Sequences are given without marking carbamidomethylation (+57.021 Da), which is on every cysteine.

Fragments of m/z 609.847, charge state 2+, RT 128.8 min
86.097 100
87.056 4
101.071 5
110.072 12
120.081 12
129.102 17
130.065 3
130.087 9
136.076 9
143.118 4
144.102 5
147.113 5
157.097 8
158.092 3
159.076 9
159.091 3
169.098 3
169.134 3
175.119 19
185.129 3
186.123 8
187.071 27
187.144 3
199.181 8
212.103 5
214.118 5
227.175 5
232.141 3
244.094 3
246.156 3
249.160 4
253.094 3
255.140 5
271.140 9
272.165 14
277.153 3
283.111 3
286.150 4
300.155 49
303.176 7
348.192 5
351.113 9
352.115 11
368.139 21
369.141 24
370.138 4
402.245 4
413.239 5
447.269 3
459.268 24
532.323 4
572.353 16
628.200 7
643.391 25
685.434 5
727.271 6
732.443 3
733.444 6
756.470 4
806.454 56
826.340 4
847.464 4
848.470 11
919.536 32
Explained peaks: 175.119 y1 +R, 246.156 y2 +A, 303.176 y3 +G, 402.245 y4 +V, 459.268 y5 +G, 572.353 y6 +L, 643.391 y7 +A, 806.454 y8 +Y, 919.536 y9 +I, 187.071 b2 +DA, 300.155 b3 +I, 413.239 b4 +I, 158.092 y1-NH3, 286.150 y3-NH3, 159.076 a2, 129.102 int(GV-CO), 157.097 int(GV), 185.129 int(AI), 199.181 int(II-CO), 214.118 int(GVG), 227.175 int(II), 249.160 int(IY-CO), 277.153 int(IY), 348.192 int(IYA), 86.097 immonium L/I, 136.076 immonium Y
Best hit: DAIIYALGVGAR
Confidence in the match: secure, 99%
Competing matches: nothing close
Mods: none
Chemical formula: C55H91N15O16
Explained intensity: 64%
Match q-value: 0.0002
Species: Caenorhabditis elegans
Neutral mass: 1217.679 Da

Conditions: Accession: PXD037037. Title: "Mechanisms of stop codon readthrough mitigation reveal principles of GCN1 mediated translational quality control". The study covers Caenorhabditis elegans and Homo sapiens. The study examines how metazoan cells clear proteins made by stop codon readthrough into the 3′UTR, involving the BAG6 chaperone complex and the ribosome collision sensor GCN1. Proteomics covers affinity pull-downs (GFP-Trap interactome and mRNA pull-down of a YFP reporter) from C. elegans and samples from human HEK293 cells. Proteins were subjected to digestion with trypsin. Setup: Q Exactive HF, HCD.